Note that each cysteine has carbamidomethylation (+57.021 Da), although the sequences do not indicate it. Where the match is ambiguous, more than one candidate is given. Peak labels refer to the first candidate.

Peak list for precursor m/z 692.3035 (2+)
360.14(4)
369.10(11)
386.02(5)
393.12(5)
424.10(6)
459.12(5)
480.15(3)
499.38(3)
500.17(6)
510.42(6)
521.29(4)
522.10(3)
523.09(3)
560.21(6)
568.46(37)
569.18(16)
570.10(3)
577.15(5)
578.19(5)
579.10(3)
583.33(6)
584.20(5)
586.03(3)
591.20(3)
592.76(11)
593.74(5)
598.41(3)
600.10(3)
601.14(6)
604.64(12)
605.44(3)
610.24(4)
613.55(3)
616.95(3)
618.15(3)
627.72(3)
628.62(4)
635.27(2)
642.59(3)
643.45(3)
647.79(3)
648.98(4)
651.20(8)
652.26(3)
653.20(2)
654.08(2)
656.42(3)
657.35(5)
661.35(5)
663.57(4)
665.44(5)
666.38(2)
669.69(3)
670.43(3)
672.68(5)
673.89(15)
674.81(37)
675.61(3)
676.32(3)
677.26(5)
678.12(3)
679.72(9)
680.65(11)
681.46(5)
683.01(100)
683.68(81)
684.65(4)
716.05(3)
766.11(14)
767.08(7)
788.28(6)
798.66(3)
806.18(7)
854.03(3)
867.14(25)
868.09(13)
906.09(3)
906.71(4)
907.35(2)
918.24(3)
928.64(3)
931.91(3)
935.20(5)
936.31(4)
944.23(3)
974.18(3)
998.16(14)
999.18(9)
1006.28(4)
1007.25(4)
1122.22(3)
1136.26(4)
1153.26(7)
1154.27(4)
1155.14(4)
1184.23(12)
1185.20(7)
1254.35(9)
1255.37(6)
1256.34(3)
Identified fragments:
y3+	393.12
y5+	651.20
y6+	766.11
y7+	867.14
y8+	998.16
y9+	1184.23
y9++	592.76
b3+	386.02
b3-NH3+	369.10
b5-H2O+	600.10
b6-NH3+	716.05
b8-NH3+	974.18
prec-H2O++	683.01
y5+ isotope	652.26
y6+ isotope	767.08
y7+ isotope	868.09
y8+ isotope	999.18
y9+ isotope	1185.20
Proposed peptide: QAWMTDEEFAR, high
Formula: C60H86N16O20S
Theoretical neutral mass: 1382.5925 Da
Cleavages seen: 6 of 10
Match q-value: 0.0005
Protein's organism: Ceratopteris richardii

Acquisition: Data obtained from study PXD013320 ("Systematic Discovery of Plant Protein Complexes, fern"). The biological material was derived from Ceratopteris richardii. Sample conditions: run type: fraction series; material: frond extract; extract: native extract, size exclusion chromatography. Proteolysis was carried out with trypsin. The experiment used Orbitrap Fusion as its mass spectrometer. Low-resolution MS/MS; allow 0.5 m/z on fragment masses.